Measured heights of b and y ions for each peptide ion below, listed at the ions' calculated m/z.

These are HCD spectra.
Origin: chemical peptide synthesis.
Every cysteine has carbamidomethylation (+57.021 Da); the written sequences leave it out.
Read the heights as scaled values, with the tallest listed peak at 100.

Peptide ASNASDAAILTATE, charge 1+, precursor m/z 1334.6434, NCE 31
```text
> 273.119 14 "b3"
> 344.156 18 "b4"
> 546.215 22 "b6"
> 617.253 44 "b7"
> 688.290 100 "b8"
> 801.374 52 "b9"
> 914.458 9 "b10"
```

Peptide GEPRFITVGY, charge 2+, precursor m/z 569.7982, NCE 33
```text
> 182.081 95 "y1"
> 187.071 12 "b2"
> 239.103 100 "y2"
> 338.171 6 "y3"
> 350.692 1 "b6^2"
> 401.216 4 "b7^2"
> 428.240 1 "y7^2"
> 439.219 2 "y4"
> 440.225 6 "b4"
> 587.294 7 "b5"
> 700.378 22 "b6"
> 801.425 57 "b7"
> 855.472 3 "y7"
> 900.494 63 "b8"
> 952.525 38 "y8"
> 957.515 53 "b9"
```

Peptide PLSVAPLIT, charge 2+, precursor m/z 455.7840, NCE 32
```text
> 120.066 61 "y1"
> 211.144 27 "b2"
> 233.150 23 "y2"
> 298.176 25 "b3"
> 397.245 23 "b4"
> 468.282 100 "b5"
> 565.334 31 "b6"
> 678.419 47 "b7"
```

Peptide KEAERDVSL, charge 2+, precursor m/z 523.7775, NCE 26
```text
> 132.102 13 "y1"
> 219.134 37 "y2"
> 258.145 8 "b2"
> 318.202 8 "y3"
> 329.182 5 "b3"
> 365.180 18 "b6^2"
> 414.714 45 "b7^2"
> 458.225 74 "b4"
> 589.330 11 "y5"
> 614.326 3 "b5"
> 718.373 8 "y6"
> 729.353 13 "b6"
> 789.410 82 "y7"
> 828.421 16 "b7"
> 915.453 5 "b8"
> 918.453 100 "y8"
```

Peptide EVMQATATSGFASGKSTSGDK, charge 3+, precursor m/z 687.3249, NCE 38
```text
> 147.113 31 "y1"
> 229.118 88 "b2"
> 262.140 12 "y2"
> 319.161 18 "y3"
> 406.193 33 "y4"
> 433.714 14 "y9^2"
> 469.233 12 "y10^2"
> 507.241 28 "y5"
> 542.767 15 "y11^2"
> 559.254 4 "b5"
> 571.278 26 "y12^2"
> 594.273 72 "y6"
> 614.794 29 "y13^2"
> 665.318 32 "y14^2"
> 700.836 15 "y15^2"
> 722.368 24 "y7"
> 751.360 8 "y16^2"
> 779.389 55 "y8"
> 786.879 9 "y17^2"
> 866.421 100 "y9"
> 937.458 93 "y10"
> 1084.527 23 "y11"
> 1141.548 48 "y12"
> 1228.580 48 "y13"
> 1329.628 28 "y14"
> 1400.665 8 "y15"
> 1501.713 3 "y16"
```

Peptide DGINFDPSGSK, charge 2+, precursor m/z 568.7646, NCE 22
```text
> 147.113 1 "y1"
> 173.056 3 "b2"
> 286.140 32 "b3"
> 291.166 3 "y3"
> 378.198 1 "y4"
> 400.183 12 "b4"
> 426.198 10 "y8^2"
> 475.251 30 "y5"
> 482.740 13 "y9^2"
> 511.251 1 "y10^2"
> 547.251 9 "b5"
> 590.278 37 "y6"
> 662.278 6 "b6"
> 737.346 37 "y7"
> 851.389 100 "y8"
> 964.473 1 "y9"
```

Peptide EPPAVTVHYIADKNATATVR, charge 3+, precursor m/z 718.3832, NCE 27
```text
> 227.103 7 "b2"
> 430.751 7 "y8^2"
> 523.783 3 "y10^2"
> 547.320 10 "y5"
> 580.325 3 "y11^2"
> 618.357 13 "y6"
> 661.857 7 "y12^2"
> 730.386 27 "y13^2"
> 732.400 23 "y7"
> 779.920 13 "y14^2"
> 830.444 80 "y15^2"
> 831.436 23 "b8"
> 860.495 3 "y8"
> 879.979 20 "y16^2"
> 915.497 20 "y17^2"
> 964.023 100 "y18^2"
> 975.522 7 "y9"
> 1046.559 10 "y10"
> 1159.643 3 "y11"
> 1322.706 3 "y12"
```